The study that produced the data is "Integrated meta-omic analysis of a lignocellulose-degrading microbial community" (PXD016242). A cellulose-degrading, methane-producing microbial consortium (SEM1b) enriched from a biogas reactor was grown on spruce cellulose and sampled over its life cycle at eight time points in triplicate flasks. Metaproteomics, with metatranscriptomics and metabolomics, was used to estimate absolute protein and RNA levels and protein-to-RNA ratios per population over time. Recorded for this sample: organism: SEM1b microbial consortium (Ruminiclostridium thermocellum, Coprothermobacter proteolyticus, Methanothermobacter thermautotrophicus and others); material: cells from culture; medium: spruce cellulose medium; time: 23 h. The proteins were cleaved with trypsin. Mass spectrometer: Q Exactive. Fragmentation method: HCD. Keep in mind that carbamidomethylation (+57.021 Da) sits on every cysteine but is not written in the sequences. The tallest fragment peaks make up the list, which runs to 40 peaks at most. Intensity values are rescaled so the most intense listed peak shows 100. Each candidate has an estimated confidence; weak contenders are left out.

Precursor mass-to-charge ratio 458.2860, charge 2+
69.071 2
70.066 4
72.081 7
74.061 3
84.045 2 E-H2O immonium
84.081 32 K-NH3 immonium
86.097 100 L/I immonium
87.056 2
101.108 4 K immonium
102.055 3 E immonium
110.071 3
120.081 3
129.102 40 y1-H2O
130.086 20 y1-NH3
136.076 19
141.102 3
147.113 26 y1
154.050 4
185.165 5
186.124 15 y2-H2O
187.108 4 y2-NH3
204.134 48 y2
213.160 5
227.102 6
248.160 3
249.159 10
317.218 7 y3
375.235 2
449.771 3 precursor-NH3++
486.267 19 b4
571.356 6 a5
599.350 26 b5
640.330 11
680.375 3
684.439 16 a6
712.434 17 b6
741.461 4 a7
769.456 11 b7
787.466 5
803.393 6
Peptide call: RLSELLGK
Assignment confidence: fairly confident
Modifications: none; Elemental formula: C40H74N12O12; Calculated monoisotopic mass: 914.5549 Da; Cleavages seen: 4 of 7; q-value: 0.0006; Species: Tepidimicrobium xylanilyticum; Observed mass: 914.557 Da